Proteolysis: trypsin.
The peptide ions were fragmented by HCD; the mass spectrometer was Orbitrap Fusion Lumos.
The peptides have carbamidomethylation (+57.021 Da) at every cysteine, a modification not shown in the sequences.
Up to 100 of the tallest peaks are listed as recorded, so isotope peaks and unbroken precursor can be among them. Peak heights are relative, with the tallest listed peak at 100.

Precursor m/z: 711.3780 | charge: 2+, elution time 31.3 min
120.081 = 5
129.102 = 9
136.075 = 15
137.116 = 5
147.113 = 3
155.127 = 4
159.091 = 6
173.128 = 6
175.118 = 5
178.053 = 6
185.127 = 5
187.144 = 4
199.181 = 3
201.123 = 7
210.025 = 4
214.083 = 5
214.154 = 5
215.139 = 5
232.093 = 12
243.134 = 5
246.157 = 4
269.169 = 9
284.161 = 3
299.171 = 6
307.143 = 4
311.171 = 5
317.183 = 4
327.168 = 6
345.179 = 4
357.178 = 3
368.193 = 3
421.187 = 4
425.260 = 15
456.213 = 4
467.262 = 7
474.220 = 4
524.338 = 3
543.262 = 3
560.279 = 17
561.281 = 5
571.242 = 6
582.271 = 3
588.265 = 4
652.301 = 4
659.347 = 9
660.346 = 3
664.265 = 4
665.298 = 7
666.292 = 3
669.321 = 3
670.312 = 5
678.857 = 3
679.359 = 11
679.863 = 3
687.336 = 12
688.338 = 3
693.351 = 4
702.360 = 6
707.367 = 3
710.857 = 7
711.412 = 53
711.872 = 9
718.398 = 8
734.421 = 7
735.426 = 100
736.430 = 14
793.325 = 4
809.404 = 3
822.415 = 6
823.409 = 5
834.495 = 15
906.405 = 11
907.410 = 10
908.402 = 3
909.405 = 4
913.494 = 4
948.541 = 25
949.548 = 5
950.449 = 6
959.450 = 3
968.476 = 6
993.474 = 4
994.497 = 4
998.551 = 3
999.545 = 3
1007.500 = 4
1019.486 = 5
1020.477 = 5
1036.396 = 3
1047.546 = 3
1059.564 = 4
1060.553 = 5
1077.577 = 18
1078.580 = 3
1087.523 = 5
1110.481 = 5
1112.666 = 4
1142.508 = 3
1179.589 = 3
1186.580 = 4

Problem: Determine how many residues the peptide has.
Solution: Residue count: 14.

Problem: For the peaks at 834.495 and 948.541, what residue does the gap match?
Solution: The gap comes to 114.046. The residue that fits is asparagine (N), residue mass 114.043.

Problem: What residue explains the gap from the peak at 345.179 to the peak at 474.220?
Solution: The spacing comes out at 129.041. That corresponds to glutamate (E), residue mass 129.043.

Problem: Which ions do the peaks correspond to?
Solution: 735.426: y7, 948.541: y9, 1077.577: y10, 834.495: y8, 425.260: y4, 736.430: y7 iso1, 687.336: b7, 232.093: b3, 269.169: y2, 659.347: y13-NH3²⁺, 718.398: y7-NH3, 467.262: int PNVGV, 201.123: int SL, 173.128: int SL-CO, 571.242: b6-NH3, 327.168: b4-H2O, 311.171: int NVP, 670.312: b7-NH3, 214.083: b3-H2O, 1060.553: y10-NH3, 215.139: int LE-CO, 243.134: int LE, 137.116: y1-H2O, 949.548: y9 iso1, 345.179: b4, 588.265: b6, 474.220: b5, 456.213: b5-H2O, 1059.564: y10-H2O, 317.183: a4, 155.127: y1, 357.178: int LEN, 688.338: b7 iso1, 669.321: b7-H2O, 1078.580: y10 iso1, 368.193: int PNVG

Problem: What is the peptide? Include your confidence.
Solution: SGSLENVPNVGVNK[+8.0142] (prob. 99%)